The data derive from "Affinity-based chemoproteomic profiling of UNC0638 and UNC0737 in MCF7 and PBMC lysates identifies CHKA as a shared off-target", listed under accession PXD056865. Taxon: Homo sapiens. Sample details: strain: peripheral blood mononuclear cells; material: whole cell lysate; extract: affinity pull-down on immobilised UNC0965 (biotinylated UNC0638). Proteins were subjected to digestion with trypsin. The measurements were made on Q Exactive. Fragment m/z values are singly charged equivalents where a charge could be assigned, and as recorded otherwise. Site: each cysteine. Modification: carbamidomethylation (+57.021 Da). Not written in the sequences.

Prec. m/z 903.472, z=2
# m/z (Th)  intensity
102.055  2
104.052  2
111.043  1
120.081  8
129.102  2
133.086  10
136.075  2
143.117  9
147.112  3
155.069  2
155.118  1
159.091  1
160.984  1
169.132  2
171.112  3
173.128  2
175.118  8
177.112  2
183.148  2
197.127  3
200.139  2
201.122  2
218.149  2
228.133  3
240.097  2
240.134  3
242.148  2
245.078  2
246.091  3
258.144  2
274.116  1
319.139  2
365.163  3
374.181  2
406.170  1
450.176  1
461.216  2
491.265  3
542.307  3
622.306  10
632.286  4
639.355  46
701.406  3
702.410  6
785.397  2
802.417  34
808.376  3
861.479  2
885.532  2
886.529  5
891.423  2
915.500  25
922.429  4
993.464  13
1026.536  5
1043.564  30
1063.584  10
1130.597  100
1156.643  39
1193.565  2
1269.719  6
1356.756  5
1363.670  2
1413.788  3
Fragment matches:
imm M: 104.05
imm F: 120.08
imm Y: 136.08
internal PV-CO: 169.13
internal SI-CO: 173.13
y1: 175.12
internal PV: 197.13
internal SI: 201.12
internal GSI-H2O: 240.13
internal IQ: 242.15
b3: 246.09
internal GSI: 258.14
internal GGFG: 319.14
b5: 450.18
y6: 542.31
b7-H2O: 632.29
y7: 639.36
y8-NH3: 785.40
y8: 802.42
b9: 891.42
y9: 915.50
y10-NH3: 1026.54
y10: 1043.56
y11: 1156.64
y12: 1269.72
y13: 1356.76
y14: 1413.79
Top candidate: MGGFGSIIQLYPGGGPVR (confidence 99%)
Elemental formula: C82H128N22O22S | Theoretical neutral mass: 1804.9294 Da | Backbone bonds with an ion: 11 of 17 | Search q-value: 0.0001 | Source protein: tRNA (adenine(58)-N(1))-methyltransferase non-catalytic subunit TRM6 (TRMT6, Q9UJA5) | Order not fixed by the main ion series: M1-G3, G13-V17